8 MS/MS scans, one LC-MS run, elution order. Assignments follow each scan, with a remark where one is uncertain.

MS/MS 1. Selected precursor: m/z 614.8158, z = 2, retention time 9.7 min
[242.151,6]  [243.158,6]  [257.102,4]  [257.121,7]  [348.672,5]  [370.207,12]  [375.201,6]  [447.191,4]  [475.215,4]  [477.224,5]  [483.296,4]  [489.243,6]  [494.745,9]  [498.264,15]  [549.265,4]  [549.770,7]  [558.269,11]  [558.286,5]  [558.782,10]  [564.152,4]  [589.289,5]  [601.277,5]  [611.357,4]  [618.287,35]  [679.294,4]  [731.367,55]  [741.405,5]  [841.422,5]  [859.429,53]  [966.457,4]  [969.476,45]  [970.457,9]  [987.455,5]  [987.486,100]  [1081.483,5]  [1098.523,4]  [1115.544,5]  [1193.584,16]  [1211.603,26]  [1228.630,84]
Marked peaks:
242.15	b2
370.21	b3
375.20	y3
489.24	y4
498.26	b4
549.27	y9-H2O 2+
549.77	y9-NH3 2+
558.27	y9 2+
611.36	b5
618.29	y5
731.37	y6
841.42	y7-H2O
859.43	y7
966.46	b8-NH3
969.48	y8-H2O
970.46	y8-NH3
987.49	y8
1098.52	y9-NH3
1115.54	y9
1228.63	precursor
Suggested sequence: LQQQLENEAR, very high, 99%
Intensity explained: 78%
Bond coverage: 7 of 9
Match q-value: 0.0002

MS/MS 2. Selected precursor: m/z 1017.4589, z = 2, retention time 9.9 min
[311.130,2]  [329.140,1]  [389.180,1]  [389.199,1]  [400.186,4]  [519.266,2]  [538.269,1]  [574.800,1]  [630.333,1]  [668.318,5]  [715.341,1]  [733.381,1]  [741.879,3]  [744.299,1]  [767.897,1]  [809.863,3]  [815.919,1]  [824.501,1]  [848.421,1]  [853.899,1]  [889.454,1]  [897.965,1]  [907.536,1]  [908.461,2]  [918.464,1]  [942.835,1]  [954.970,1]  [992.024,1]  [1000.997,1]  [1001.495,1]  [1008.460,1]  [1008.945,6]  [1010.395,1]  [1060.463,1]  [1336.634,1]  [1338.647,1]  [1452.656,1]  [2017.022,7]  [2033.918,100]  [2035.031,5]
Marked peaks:
311.13	b3-H2O
329.14	b3
400.19	b4
668.32	y11 2+
733.38	y6
1008.46	precursor-H2O 2+
1008.95	precursor-NH3 2+
2033.92	precursor
Suggested sequence: [Acetyl]-GTQAPSDPNYNNDKVDTR, low, 60% / something else, low, 40%

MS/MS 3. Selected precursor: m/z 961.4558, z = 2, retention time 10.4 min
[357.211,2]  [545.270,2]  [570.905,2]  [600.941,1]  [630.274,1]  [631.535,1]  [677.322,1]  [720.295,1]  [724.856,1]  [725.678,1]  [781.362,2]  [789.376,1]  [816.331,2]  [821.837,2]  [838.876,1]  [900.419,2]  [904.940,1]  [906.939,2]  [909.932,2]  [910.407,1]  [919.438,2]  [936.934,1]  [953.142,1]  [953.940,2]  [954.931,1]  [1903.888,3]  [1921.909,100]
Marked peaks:
357.21	y3-H2O
545.27	y9-NH3 2+
630.27	b5
816.33	b7
838.88	b14 2+
1921.91	precursor
Suggested sequence: NKEEEEGPVDYEKEVK, low, 60% / something else, low, 40%

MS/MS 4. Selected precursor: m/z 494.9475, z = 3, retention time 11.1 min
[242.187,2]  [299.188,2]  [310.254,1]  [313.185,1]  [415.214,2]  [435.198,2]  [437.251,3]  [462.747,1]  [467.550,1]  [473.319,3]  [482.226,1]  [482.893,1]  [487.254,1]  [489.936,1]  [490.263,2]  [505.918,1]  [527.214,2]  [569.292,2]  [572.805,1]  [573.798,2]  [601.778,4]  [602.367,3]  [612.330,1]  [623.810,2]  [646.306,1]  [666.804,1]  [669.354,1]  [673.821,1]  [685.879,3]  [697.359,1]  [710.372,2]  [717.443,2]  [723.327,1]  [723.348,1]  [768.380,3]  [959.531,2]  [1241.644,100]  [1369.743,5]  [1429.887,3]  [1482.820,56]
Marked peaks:
242.19	b2
473.32	y4
572.81	y10 2+
602.37	y5
612.33	y11-H2O 2+
768.38	b7
1241.64	y11
1369.74	y12
1482.82	precursor
Suggested sequence: LKPGENEIEGLKR, very high, 99%
Intensity explained: 76%
Bond coverage: 6 of 12
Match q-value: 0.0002

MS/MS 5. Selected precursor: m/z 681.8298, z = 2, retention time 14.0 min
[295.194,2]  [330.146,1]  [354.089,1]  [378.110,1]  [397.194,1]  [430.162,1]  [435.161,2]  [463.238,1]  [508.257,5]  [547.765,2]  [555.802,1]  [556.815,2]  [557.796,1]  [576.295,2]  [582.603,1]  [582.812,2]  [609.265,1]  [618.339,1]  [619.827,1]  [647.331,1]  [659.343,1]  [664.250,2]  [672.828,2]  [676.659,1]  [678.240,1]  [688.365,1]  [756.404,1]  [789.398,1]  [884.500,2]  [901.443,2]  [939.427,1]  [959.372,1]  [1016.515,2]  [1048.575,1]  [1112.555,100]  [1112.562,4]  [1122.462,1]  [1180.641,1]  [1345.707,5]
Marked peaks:
330.15	b3-H2O
508.26	y9 2+
672.83	precursor-H2O 2+
688.37	y6
789.40	y7
901.44	y8-NH3
1112.56	y10
Suggested sequence: YSPPETEEIAAR, high, 90%
Intensity explained: 69%
Bond coverage: 4 of 11
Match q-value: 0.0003

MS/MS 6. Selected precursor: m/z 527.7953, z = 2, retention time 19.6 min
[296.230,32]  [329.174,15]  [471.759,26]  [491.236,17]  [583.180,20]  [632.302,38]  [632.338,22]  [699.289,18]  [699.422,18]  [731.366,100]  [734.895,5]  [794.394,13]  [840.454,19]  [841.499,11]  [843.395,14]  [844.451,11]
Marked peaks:
296.23	a3
632.30	y6
731.37	y7
844.45	y8
Suggested sequence: LPIVAEAADR, high, 90%
Intensity explained: 48%
Bond coverage: 3 of 9
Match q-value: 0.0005

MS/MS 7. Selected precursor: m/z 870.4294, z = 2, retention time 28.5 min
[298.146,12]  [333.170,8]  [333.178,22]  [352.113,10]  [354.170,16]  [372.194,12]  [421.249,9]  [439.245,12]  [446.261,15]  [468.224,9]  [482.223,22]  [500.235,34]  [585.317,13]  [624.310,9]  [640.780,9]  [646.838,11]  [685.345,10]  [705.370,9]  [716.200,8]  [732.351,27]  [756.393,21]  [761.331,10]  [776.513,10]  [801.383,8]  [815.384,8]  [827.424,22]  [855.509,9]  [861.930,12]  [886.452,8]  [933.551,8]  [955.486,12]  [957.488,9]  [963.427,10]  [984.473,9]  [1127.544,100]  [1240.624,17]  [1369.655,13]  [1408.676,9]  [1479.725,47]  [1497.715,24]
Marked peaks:
333.18	y3
354.17	b3-NH3
446.26	y4
482.22	b4-H2O
500.24	b4
685.35	y12 2+
756.39	y6
827.42	y7
861.93	precursor-NH3 2+
955.49	y8
984.47	b9
1127.54	y10
1240.62	y11
1369.66	y12
1479.73	y13-H2O
1497.72	y13
Suggested sequence: IEQELGDQAFYIGEK, very high, 99%
Intensity explained: 62%
Bond coverage: 9 of 14
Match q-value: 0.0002

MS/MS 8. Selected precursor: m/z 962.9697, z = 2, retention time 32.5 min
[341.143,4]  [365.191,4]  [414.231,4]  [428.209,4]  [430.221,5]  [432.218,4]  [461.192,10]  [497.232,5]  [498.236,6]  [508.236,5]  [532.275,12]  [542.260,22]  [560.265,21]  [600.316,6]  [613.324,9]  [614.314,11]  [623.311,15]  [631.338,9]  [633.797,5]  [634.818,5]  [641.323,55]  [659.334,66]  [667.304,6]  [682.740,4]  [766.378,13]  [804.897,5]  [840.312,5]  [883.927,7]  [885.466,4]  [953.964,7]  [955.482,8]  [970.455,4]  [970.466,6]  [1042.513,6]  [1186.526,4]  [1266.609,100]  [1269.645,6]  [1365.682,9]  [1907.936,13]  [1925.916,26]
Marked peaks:
461.19	b6
532.28	a7
542.26	b7-H2O
560.27	b7
600.32	int PQAGFV
631.34	a8
633.80	y11 2+
641.32	b8-H2O
659.33	b8
667.30	y5
766.38	y6
804.90	y15 2+
953.96	precursor-H2O 2+
955.48	b11
970.47	y8
1266.61	y11
1365.68	y12
Suggested sequence: AGTSGSVVPQAGFVTFDER, high, 90%
Intensity explained: 69%
Bond coverage: 7 of 18
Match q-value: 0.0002

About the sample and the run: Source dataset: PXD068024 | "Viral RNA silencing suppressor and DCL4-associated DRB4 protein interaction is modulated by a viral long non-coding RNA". This one is from Nicotiana benthamiana. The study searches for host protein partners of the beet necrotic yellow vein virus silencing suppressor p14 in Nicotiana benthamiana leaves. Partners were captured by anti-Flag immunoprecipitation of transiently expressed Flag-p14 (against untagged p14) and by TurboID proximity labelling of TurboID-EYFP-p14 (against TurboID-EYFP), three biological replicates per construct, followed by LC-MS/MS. The sample: material: leaf; treatment: TurboID-EYFP-p14 (bait); extract: streptavidin enrichment of biotinylated proteins; dose: 200 µM biotin; time: 40 h post-infiltration plus 6 h biotin; method: timsTOF Pro 2, DDA. Protease: trypsin.